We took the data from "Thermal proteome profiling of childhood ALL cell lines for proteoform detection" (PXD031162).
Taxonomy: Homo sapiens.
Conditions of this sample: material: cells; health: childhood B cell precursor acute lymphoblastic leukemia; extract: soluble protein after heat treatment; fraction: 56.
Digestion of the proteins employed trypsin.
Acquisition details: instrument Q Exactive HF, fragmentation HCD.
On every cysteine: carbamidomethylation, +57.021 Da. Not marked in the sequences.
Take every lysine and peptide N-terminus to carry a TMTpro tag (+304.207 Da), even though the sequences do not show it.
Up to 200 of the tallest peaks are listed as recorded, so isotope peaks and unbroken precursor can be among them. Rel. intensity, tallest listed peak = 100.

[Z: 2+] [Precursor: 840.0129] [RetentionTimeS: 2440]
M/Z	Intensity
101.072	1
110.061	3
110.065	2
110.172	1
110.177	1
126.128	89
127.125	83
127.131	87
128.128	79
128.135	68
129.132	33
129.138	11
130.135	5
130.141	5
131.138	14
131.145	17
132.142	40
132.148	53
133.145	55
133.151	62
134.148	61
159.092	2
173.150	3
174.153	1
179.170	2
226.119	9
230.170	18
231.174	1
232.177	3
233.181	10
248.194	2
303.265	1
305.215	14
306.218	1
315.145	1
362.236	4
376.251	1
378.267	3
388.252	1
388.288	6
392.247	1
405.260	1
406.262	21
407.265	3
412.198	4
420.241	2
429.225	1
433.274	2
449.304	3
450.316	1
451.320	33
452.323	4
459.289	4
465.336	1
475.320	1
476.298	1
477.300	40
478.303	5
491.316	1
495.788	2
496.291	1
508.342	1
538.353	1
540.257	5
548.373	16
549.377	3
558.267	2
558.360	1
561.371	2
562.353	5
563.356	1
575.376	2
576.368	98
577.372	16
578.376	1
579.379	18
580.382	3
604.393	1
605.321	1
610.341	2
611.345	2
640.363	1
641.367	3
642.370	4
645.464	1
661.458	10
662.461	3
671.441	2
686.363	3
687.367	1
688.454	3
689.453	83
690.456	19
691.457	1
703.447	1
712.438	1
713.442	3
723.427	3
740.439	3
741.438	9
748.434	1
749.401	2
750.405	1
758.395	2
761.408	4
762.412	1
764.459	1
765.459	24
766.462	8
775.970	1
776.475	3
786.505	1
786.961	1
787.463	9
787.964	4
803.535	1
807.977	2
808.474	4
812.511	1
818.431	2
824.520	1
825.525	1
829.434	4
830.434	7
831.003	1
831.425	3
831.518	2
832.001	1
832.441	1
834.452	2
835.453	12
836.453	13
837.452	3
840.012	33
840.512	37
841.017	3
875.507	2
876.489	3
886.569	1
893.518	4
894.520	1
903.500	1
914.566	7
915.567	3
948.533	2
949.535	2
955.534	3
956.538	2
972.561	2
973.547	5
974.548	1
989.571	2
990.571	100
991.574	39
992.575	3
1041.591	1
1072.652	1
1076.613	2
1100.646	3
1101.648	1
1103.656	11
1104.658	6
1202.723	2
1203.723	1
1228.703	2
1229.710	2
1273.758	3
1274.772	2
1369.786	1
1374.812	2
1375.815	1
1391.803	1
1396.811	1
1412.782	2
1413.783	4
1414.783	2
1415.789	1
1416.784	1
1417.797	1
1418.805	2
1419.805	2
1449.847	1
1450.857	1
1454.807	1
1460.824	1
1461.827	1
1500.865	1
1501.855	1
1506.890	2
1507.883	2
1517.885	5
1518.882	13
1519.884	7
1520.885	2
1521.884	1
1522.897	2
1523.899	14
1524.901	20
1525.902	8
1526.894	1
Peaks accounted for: y(1) +K (451.320), y(2) +Q (579.379), y(3) +W (765.459), y(4) +Q (893.518), y(5) +P (990.571), y(5)^2+ (495.788), y(6) +I (1103.656), y(7) +V (1202.723), y(8) +A (1273.758), b(1) +T (406.262), b(2) +A (477.300), b(3) +V (576.368), b(4) +I (689.453), b(5) +P (786.505), b(6) +Q (914.566), b(7) +W (1100.646), b(8) +Q (1228.703), y(2)-H2O (561.371), y(2)-NH3 (562.353), y(3)-NH3 (748.434), y(4)-H2O (875.507), y(4)-NH3 (876.489), y(5)-NH3 (973.547), b(2)-H2O (459.289), b(3)-H2O (558.360), b(4)-H2O (671.441), a(1) (378.267), a(2) (449.304), a(3) (548.373), a(4) (661.458), a(6) (886.569), a(7) (1072.652), prec-H2O^2+ (831.003), prec^2+ (840.012), PQ internal (226.119), QW internal (315.145), PQW internal (412.198), PQWQ internal (540.257), imm. Q (101.072), imm. W (159.092), intact tag (305.215), reporter ion (126.128), reporter ion (127.125), reporter ion (127.131), reporter ion (128.128), reporter ion (128.135), reporter ion (129.132), reporter ion (129.138), reporter ion (130.135), reporter ion (130.141), reporter ion (131.138), reporter ion (131.145), reporter ion (132.142), reporter ion (132.148), reporter ion (133.145), reporter ion (133.151), reporter ion (134.148), intact tag isotope (306.218), b(1) isotope (407.265), y(1) isotope (452.323), b(2) isotope (478.303), y(5)^2+ isotope (496.291), a(3) isotope (549.377), y(2)-NH3 isotope (563.356), b(3) isotope (577.372), b(3) 2nd isotope (578.376), y(2) isotope (580.382), a(4) isotope (662.461), b(4) isotope (690.456), b(4) 2nd isotope (691.457), y(3) isotope (766.462), prec^2+ isotope (840.512), prec^2+ 2nd isotope (841.017), y(4) isotope (894.520), b(6) isotope (915.567), y(5)-NH3 isotope (974.548), y(5) isotope (991.574), y(5) 2nd isotope (992.575), b(7) isotope (1101.648), y(6) isotope (1104.658), y(7) isotope (1203.723), b(8) isotope (1229.710), y(8) isotope (1274.772)
Interpretation: TAVIPQWQK
ID confidence: 0.99
Molecular formula: C66[13C]14H129N15[15N]4O19; Monoisotopic mass: 1678.0063 Da; Backbone bonds with an ion: 8 of 8; Protein match: Alanine--tRNA ligase, cytoplasmic (AARS1, P49588); Location: 804-812; Observed mass: 1678.011 Da; Termini: one end was not made by the enzyme; Order not shown by the fragments: none